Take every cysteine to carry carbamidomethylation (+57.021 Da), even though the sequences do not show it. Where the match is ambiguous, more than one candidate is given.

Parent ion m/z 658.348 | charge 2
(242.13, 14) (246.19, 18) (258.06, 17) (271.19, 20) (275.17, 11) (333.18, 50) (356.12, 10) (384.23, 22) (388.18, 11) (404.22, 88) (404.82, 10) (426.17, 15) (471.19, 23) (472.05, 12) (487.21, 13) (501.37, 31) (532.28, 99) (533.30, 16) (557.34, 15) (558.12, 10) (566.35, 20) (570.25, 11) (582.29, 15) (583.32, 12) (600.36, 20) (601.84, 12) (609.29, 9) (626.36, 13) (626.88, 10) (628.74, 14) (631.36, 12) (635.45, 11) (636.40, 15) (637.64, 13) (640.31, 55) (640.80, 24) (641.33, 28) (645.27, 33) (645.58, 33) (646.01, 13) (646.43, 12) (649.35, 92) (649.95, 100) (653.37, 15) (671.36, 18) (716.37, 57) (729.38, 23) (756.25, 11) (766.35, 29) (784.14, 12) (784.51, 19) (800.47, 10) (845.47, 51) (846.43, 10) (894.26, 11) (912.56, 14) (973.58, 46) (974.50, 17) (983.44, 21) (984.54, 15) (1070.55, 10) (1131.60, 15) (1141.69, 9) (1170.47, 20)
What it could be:
- LAGTQEALQASAR | about even
- LAGTQEAIQASAR | about even
Marked peaks for the leading candidate: 532.28 (y5), 649.35 (parent-H2O++), 404.22 (y4), 716.37 (y7), 845.47 (y8), 333.18 (y3), 973.58 (y9), 645.58 (y6), 766.35 (b8-H2O), 471.19 (b5), 983.44 (b10), 566.35 (y11++), 600.36 (b6), 784.51 (b8), 246.19 (y2), 671.36 (b7), 974.50 (y9 isotope), 533.30 (y5 isotope), 1131.60 (y11), 653.37 (b7-H2O), 582.29 (b6-H2O), 984.54 (b10 isotope), 912.56 (b9), 242.13 (b3), 487.21 (y9++), 601.84 (y12++), 846.43 (y8 isotope), 1070.55 (b11), 1141.69 (b12)

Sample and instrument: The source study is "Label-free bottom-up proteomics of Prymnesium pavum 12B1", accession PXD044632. The sample comes from Prymnesium parvum. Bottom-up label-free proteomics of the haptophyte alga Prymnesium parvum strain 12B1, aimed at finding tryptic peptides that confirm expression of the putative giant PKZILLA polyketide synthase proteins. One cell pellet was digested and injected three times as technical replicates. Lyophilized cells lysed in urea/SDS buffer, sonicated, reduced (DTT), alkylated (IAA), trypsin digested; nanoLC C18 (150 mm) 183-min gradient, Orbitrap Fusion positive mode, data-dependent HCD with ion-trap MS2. Recorded for this sample: strain: 12B1; material: lyophilized cell pellet; extract: tryptic peptides (urea/SDS lysate). enzyme=trypsin. Instrument: Orbitrap Fusion (fragmentation by CID). MS2 resolution: low (0.5 m/z tolerance).